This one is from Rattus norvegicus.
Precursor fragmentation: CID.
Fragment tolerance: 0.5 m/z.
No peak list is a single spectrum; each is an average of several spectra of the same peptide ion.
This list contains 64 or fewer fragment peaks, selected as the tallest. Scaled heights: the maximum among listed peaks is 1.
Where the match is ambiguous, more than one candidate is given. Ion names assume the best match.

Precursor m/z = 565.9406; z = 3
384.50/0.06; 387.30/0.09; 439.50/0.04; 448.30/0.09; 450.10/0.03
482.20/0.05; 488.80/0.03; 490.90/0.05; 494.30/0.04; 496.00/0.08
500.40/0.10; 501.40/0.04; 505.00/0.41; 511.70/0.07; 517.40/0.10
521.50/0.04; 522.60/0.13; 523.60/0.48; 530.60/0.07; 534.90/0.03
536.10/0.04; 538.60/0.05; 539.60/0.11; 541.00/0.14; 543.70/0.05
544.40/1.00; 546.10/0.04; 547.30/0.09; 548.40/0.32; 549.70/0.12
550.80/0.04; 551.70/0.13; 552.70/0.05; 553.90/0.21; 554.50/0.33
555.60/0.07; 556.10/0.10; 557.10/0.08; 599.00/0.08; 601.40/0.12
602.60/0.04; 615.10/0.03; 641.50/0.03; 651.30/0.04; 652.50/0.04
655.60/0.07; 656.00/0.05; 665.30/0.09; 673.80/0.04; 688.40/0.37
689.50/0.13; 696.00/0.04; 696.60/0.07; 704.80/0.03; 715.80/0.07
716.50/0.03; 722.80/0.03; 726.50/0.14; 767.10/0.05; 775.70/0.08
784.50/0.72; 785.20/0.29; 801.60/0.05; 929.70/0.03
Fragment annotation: y(5) at 651.30 | y(7)++ +ED at 448.30 | y(8)++ +I at 505.00 | y(9)++ +S at 548.40 | y(14)++ at 784.50 | b(5) at 544.40 | b(6) +G at 601.40 | b(7) +S at 688.40 | b(8) +I at 801.60 | b(14)+++ or y(14)-H2O+++ at 517.40 | b(10)++ or y(14)+++ at 523.60 | b(6) isotope at 602.60 | b(7) isotope at 689.50
First choice: KDAKTGSIEDDPEYK (confidence 95%)
Mods: none
Chemical formula: C72H114N18O29
Backbone bonds with an ion: 6 of 14